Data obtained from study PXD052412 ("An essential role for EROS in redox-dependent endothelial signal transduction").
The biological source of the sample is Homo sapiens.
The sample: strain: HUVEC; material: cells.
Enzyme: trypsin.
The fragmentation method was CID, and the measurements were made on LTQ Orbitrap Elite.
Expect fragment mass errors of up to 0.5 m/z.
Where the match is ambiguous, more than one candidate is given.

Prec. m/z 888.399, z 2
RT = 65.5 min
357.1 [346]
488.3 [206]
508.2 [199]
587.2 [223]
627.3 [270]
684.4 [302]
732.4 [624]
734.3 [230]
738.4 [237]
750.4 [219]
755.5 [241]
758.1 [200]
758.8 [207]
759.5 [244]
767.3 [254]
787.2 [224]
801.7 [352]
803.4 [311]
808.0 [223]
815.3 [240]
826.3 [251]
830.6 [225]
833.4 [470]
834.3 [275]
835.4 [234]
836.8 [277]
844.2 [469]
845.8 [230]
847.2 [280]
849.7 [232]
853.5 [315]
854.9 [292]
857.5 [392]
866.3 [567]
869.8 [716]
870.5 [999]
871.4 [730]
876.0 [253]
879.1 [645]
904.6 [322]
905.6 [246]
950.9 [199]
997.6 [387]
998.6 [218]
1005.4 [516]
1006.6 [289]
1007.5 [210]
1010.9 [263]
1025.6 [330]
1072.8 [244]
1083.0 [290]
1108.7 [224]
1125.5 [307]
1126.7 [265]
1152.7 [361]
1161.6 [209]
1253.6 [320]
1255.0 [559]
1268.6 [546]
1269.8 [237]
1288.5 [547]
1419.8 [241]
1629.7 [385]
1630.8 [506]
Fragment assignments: 627.3 is y5, 1125.5 is y9, 1288.5 is y10, 767.3 is y12^2+, 357.1 is b3, 488.3 is b4, 758.8 is b12^2+, 1629.7 is b13, 815.3 is b13^2+, 879.1 is parent-H2O^2+
Candidate peptides:
* NELMYQLEQDHDLQ, 0.99
Modified residues: none
Bonds covered: 7 of 13
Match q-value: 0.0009
Organism: Homo sapiens
Specificity: one end was not made by the enzyme